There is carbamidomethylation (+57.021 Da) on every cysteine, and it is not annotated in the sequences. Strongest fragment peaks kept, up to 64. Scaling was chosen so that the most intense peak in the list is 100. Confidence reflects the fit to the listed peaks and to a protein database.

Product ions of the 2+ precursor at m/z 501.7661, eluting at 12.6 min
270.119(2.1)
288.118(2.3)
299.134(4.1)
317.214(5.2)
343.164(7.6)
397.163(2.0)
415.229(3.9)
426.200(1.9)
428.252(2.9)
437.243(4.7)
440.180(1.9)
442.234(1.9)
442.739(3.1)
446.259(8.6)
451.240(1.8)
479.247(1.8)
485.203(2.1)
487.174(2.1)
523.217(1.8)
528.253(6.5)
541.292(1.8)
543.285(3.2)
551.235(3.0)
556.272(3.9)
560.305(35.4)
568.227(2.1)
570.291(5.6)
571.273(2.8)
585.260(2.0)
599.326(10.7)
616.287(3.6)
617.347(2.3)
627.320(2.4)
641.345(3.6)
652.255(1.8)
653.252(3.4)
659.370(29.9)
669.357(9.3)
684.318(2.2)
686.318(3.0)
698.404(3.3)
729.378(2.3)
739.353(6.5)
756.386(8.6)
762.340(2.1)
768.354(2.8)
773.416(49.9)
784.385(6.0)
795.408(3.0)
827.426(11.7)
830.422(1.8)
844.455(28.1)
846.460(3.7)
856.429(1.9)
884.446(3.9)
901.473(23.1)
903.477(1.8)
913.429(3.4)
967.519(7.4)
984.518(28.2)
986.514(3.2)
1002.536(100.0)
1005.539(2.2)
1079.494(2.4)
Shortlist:
1) TGANVNEVAK (near certain)
Modified residues: none
Molecular formula: C41H71N13O16
Explained intensity: 46%
Backbone bonds with an ion: 8 of 9
Protein: UDP-glucose 6-dehydrogenase (SAMN05444388_103348, A0A1M5L612)
Protein positions: 245-254
Organism: Flavobacterium johnsoniae
Precursor neutral mass: 1001.518 Da
Ions assigned: 773.416 y7 | 560.305 y5 | 659.370 y6 | 844.455 y8 | 901.473 y9 | 827.426 y8-NH3 | 446.259 y4 | 756.386 y7-NH3 | 343.164 VNE internal | 317.214 y3 | 884.446 y9-NH3 | 543.285 y5-NH3 | 686.318 b7 | 428.252 y4-H2O | 768.354 b8-NH3 | 856.429 b9 | 442.234 y9-H2O++ | 426.200 b5-NH3 | 451.240 y9++

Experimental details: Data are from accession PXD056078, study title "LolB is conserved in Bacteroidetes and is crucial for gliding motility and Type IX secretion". Sample source (organism): Flavobacterium johnsoniae. Cleavage enzyme: trypsin. Recorded on timsTOF Pro.